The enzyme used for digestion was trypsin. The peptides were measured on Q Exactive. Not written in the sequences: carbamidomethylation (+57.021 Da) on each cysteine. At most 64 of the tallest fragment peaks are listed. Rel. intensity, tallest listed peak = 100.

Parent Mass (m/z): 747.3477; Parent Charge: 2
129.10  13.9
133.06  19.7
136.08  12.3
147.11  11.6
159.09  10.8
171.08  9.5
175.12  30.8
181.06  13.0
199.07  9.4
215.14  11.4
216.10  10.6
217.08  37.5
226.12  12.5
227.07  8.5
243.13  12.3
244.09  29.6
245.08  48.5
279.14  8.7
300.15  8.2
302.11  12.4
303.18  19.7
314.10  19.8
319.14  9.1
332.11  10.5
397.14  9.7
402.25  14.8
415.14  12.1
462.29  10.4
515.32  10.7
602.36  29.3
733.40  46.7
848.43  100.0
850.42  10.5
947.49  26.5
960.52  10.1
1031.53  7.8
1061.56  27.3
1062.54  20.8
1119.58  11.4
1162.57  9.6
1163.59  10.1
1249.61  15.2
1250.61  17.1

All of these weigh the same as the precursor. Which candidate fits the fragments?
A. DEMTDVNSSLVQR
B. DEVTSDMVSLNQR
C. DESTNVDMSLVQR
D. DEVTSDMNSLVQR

C = DESTNVDMSLVQR. b and y ions that find a matching peak: 7 for A, 4 for B, 13 for C and 7 for D.

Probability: 99%
Assigned peaks:
  848.43 y7
  245.08 b2
  733.40 y6
  217.08 a2
  175.12 y1
  602.36 y5
  1061.56 y9
  947.49 y8
  314.10 b3-H2O
  303.18 y2
  1250.61 y11 iso1
  1249.61 y11
  402.25 y3
  415.14 b4-H2O
  515.32 y4
  216.10 int. TN
  332.11 b3
  1162.57 y10
  227.07 b2-H2O